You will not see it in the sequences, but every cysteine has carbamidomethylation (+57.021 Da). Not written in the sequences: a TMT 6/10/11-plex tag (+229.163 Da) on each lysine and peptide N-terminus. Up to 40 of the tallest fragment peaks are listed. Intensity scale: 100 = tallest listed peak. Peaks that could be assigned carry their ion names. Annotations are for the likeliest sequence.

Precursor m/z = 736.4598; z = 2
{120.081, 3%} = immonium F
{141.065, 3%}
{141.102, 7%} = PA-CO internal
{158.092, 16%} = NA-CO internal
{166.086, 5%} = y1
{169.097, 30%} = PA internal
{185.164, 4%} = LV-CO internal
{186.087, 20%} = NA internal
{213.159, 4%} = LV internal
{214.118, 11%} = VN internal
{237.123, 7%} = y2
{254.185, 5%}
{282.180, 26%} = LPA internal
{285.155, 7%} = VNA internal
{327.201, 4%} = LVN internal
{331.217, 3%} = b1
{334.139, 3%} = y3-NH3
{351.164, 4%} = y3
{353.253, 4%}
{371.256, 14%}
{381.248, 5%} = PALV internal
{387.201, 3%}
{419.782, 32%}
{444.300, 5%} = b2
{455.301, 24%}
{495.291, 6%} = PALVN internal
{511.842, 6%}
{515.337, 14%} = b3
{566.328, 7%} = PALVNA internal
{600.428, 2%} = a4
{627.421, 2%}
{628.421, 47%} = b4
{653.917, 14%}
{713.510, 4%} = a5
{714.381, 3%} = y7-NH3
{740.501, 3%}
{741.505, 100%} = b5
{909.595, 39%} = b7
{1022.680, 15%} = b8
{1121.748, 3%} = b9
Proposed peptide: TIALLPALVNAF
Confidence in the match: almost certain, 99%
Alternatives: none
Modifications: only the fixed ones
Matched intensity: 78%
Measured neutral mass: 1470.905 Da
Specificity: one end was not made by the enzyme
Residues the ladder does not order: P6-A7

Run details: The sample material stems from Oceanidesulfovibrio marinus. Conditions of this sample: run type: fraction series; strain: CS1; material: cells. The sample was digested using trypsin. Setup: Q Exactive Plus, HCD.